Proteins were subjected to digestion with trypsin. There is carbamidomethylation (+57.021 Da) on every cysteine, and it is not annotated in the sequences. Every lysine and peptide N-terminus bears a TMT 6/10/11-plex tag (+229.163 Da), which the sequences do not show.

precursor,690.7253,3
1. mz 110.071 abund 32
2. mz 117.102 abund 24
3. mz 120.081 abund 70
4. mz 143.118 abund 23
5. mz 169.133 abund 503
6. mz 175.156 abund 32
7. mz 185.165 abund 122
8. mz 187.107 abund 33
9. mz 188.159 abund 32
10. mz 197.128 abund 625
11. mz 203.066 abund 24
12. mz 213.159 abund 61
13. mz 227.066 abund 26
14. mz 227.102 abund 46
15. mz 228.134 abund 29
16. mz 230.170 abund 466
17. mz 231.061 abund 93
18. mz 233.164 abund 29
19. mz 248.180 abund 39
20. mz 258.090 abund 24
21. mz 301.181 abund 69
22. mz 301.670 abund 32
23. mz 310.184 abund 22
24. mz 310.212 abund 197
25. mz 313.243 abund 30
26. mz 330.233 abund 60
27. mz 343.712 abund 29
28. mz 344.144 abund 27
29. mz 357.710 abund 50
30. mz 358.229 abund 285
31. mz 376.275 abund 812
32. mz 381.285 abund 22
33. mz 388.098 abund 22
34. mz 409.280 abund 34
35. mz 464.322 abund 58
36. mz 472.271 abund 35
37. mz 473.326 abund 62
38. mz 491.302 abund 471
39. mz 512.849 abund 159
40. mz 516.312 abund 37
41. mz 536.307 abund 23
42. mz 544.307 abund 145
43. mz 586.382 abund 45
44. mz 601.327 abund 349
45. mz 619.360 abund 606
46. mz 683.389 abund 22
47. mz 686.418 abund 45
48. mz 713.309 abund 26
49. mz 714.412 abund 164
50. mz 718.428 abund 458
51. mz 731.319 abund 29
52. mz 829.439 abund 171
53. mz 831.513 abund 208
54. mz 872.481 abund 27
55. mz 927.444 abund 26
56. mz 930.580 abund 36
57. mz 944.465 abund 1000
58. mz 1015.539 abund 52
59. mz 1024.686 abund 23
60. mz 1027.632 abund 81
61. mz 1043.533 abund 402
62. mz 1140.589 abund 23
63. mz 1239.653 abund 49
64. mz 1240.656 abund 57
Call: QWGIDDVPVIVQDK (prob. 0.99)
Calculated monoisotopic mass: 2069.1563 Da
Precursor mass error: -1.1 ppm
Observed mass: 2069.154 Da
Stretches of unproven order: none
Ion assignments: b6 = 944.465; y1 = 376.275; internal-VP = 197.128; y3 = 619.360; internal-VP-CO = 169.133; y2 = 491.302; tag ion = 230.170; y4 = 718.428; b7 = 1043.533; b3 = 601.327; b1 = 358.229; y5 = 831.513; internal-PVI = 310.212; b5 = 829.439; b4 = 714.412; b2 = 544.307; internal-VI-CO = 185.165; internal-DD = 231.061; y7 = 1027.632; y3-H2O²⁺ = 301.181; internal-VI = 213.159; a1 = 330.233; b9 isotope = 1240.656; a7 = 1015.539; b9 = 1239.653; a4 = 686.418; a2 = 516.312; y6 = 930.580; internal-VPVI = 409.280; y3-NH3²⁺ = 301.670; internal-VQ = 228.134; internal-IDD = 344.144; b6-NH3 = 927.444; internal-DD-CO = 203.066; b8 = 1140.589; y3²⁺ = 310.184